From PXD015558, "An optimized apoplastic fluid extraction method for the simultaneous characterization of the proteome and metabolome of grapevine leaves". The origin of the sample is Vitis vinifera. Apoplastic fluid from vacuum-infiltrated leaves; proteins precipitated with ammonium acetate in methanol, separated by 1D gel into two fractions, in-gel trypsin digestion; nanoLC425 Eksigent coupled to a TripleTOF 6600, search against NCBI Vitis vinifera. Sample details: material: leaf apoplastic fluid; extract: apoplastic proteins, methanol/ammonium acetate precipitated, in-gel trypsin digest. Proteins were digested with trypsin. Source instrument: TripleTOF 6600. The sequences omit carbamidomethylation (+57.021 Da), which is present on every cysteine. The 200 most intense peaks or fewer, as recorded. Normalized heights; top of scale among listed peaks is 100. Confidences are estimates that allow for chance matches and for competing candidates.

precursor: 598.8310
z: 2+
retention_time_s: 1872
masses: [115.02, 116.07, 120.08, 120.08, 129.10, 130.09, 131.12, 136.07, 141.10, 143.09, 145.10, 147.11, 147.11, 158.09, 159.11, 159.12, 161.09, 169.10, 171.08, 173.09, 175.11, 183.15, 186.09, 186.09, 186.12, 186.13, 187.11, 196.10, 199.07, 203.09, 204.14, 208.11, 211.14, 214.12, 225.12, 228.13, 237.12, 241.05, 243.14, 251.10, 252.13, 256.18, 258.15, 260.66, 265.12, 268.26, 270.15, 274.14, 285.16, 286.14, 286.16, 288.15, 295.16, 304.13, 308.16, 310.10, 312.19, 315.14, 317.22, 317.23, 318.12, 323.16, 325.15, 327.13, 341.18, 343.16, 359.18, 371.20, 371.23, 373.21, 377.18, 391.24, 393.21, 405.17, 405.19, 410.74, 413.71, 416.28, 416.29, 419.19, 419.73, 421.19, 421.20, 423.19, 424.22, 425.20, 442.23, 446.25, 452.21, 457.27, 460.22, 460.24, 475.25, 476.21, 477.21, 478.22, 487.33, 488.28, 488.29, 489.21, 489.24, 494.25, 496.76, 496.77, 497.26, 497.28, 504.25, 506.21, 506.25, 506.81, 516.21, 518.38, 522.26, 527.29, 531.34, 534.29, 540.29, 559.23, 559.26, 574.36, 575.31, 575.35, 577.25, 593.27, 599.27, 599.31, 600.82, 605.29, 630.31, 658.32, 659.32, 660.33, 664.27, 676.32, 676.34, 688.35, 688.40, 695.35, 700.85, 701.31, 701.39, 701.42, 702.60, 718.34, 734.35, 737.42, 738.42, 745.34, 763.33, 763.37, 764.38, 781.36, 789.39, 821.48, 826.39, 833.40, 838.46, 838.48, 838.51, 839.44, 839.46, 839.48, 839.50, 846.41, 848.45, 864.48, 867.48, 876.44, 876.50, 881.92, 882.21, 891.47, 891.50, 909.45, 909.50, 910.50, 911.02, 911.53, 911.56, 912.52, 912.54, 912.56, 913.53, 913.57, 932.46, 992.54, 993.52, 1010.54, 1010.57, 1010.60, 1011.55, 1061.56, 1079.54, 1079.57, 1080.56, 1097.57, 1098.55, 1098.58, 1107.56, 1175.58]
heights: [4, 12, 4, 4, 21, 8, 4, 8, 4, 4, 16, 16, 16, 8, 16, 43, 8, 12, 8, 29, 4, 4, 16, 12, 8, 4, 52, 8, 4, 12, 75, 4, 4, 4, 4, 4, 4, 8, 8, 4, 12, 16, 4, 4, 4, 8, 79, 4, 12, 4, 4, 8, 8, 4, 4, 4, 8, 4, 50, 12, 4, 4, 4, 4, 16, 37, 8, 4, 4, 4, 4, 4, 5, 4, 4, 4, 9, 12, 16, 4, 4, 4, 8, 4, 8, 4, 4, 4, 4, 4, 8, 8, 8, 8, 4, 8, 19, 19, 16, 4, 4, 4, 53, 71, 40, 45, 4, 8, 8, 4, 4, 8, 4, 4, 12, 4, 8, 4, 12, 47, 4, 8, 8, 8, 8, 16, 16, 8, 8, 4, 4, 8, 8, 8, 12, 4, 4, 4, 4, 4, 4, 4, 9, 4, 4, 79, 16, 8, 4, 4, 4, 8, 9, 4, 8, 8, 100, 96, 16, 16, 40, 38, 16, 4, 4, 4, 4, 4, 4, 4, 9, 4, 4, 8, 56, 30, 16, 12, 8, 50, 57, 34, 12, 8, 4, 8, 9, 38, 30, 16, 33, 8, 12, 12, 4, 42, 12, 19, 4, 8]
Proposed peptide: VSTATYSAVLGK (confident, 99%)
Modified residues: none
Elemental formula: C53H89N13O18
Calculated mass: 1195.6449 Da
Precursor mass error: +2.2 ppm
Explained intensity: 44%
Cleavages seen: 11 of 11
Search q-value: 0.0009
Protein's organism: Vitis vinifera
Neutral mass: 1195.647 Da
Explained peaks: 129.10 -> y1-H2O; 130.09 -> y1-NH3; 136.07 -> Imm-Y; 145.10 -> int. TA-CO; 147.11 -> y1; 159.12 -> a2; 169.10 -> b2-H2O; 173.09 -> int. TA; 186.12 -> y2-H2O; 187.11 -> b2; 204.14 -> y2; 265.12 -> int. TY; 270.15 -> b3-H2O; 274.14 -> int. TAT; 288.15 -> b3; 317.22 -> y3; 341.18 -> b4-H2O; 359.18 -> b4; 371.23 -> int. SAVL; 410.74 -> y8-H2O++; 416.29 -> y4; 419.73 -> y8++; 421.20 -> int. YSAV; 423.19 -> int. ATYS; 442.23 -> b5-H2O; 446.25 -> y9-H2O++; 460.24 -> b5; 487.33 -> y5; 496.77 -> y10-H2O++; 497.28 -> y10-H2O++ 13C; 540.29 -> y11-H2O++; 574.36 -> y6; 575.35 -> y6 13C; 605.29 -> b6-H2O; 737.42 -> y7; 738.42 -> y7 13C; 763.37 -> b8-H2O; 781.36 -> b8; 838.46 -> y8; 891.50 -> y9-H2O; 909.50 -> y9; 910.50 -> y9 13C; 992.54 -> y10-H2O; 993.52 -> b10; 1010.54 -> y10; 1011.55 -> y10 13C; 1079.57 -> y11-H2O; 1080.56 -> y11-H2O 13C; 1097.57 -> y11; 1098.58 -> y11 13C
Likely interfering peptide: NAVPITPTLNR (2+), giving 186.09 -> b2; 285.16 -> b3; 701.39 -> y6; 911.53 -> y8; 1010.60 -> y9